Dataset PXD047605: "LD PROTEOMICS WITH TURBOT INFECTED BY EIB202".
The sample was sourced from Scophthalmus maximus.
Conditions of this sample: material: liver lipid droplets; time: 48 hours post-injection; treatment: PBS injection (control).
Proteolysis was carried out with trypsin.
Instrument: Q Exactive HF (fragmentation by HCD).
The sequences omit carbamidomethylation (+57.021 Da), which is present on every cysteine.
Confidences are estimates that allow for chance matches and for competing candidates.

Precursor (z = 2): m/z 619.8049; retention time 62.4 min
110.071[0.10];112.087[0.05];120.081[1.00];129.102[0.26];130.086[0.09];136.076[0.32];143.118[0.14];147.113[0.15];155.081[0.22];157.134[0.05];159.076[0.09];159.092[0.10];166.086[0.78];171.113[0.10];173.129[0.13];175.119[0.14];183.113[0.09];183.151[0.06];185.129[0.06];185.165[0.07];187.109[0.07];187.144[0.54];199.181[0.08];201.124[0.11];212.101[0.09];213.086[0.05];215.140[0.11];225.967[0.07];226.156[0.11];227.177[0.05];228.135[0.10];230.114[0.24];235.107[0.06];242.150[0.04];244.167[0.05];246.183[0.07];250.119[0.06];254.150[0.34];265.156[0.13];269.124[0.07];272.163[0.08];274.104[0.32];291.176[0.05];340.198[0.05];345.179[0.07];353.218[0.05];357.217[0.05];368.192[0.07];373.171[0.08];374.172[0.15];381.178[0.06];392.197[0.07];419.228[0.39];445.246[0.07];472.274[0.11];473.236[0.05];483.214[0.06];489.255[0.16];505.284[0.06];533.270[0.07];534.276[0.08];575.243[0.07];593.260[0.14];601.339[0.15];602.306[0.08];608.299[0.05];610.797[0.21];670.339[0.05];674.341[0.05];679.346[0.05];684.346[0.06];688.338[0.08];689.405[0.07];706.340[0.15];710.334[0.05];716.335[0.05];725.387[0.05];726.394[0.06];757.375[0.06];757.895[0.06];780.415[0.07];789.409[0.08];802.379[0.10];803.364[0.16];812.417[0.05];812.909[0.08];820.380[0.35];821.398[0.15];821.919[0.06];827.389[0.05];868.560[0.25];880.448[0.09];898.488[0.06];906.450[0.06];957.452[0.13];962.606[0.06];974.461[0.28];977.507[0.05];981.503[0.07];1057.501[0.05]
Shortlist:
* TGDVGYLNPGVF	99%
Chemical formula: C57H83N13O18 | Cleavages seen: 8 of 11
Peak assignments: {"immonium F": 120.081, "immonium Y": 136.076, "b2": 159.076, "y1": 166.086, "PGV internal": 254.150, "y2": 265.156, "NPG internal": 269.124, "b3": 274.104, "a4": 345.179, "NPGV internal": 368.192, "b4": 373.171, "y4": 419.228, "y5": 533.270, "b6-H2O": 575.243, "b6": 593.260, "prec-H2O^2": 610.797, "b7-H2O": 688.338, "b7": 706.340, "b8-H2O": 802.379, "b8-NH3": 803.364, "b8": 820.380, "b10": 974.461}